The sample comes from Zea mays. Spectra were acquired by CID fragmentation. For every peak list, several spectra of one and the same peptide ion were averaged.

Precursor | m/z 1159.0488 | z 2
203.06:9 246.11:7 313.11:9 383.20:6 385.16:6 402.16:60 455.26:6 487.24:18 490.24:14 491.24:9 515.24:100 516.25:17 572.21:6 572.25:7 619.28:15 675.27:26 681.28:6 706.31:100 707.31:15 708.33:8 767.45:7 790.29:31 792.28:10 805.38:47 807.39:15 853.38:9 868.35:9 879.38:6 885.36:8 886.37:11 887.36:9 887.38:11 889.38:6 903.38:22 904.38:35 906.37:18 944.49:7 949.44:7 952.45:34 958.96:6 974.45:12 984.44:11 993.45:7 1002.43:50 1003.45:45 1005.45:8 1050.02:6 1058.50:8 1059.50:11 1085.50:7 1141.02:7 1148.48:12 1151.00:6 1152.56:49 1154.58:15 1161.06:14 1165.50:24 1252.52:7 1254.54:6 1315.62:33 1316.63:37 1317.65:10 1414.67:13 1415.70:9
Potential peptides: {"DSQAIC(cam)DLVYSLFVSEEVDK": 0.99}
Calculated mass: 2316.0831 Da | Intensity explained: 68% | Bonds covered: 13 of 19 | Organism: Zea mays | Residues the ladder does not order: D1-S2, Q3-A4, S11-L12, E17-K20
Assignments: 203.06 -> b2, 313.11 -> b3-H2O, 402.16 -> b4, 487.24 -> a5, 490.24 -> y4, 491.24 -> internal DLVY, 515.24 -> b5, 619.28 -> y5, 675.27 -> b6, 706.31 -> y6, 707.31 -> y6 13C, 790.29 -> b7, 805.38 -> y7, 885.36 -> b8-H2O, 903.38 -> b8, 952.45 -> y8, 974.45 -> a9, 1002.43 -> b9, 1003.45 -> b9 13C, 1148.48 -> b10-NH3, 1152.56 -> y10, 1165.50 -> b10, 1315.62 -> y11, 1316.63 -> y11 13C, 1317.65 -> y11 13C2